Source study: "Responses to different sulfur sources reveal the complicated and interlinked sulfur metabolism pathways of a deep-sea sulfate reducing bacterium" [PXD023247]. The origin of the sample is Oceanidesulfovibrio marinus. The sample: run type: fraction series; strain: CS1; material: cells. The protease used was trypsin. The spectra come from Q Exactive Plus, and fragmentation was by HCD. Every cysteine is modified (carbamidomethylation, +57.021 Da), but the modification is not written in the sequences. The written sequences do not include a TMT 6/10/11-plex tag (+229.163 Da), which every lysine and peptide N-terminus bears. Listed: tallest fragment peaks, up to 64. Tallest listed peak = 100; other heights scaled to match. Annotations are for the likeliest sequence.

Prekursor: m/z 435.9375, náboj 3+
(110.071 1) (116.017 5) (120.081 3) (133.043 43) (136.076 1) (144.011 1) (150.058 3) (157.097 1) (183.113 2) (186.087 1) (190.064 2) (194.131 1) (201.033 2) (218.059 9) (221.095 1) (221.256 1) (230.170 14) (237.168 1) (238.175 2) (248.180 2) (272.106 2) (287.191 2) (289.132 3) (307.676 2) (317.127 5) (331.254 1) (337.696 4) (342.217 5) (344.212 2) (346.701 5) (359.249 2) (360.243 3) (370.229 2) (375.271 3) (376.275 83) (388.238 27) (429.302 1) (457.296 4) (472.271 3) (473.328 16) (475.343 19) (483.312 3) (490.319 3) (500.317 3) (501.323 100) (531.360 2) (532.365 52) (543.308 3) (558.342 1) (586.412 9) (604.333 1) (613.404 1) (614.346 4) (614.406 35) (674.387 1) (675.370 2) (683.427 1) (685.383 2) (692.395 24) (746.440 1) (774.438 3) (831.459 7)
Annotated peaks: 376.275 (y1), 475.343 (y2), 238.175 (y2²⁺), 532.365 (y3), 692.395 (y4), 346.701 (y4²⁺), 287.191 (b1), 388.238 (b2), 501.323 (b3), 614.406 (b4), 774.438 (b5), 831.459 (b6), 359.249 (y1-NH3), 674.387 (y4-H2O), 675.370 (y4-NH3), 370.229 (b2-H2O), 483.312 (b3-H2O), 360.243 (a2), 473.328 (a3), 586.412 (a4), 746.440 (a5), 157.097 (GV internal), 190.064 (CG-CO internal), 218.059 (CG internal), 317.127 (CGV internal), 133.043 (immonium C(cam)), 230.170 (whole tag)
Assignment: GTLICGVK
Certainty: 99%
Calculated monoisotopic mass: 1304.7892 Da; Observed mass: 1304.791 Da; Residues the ladder does not order: none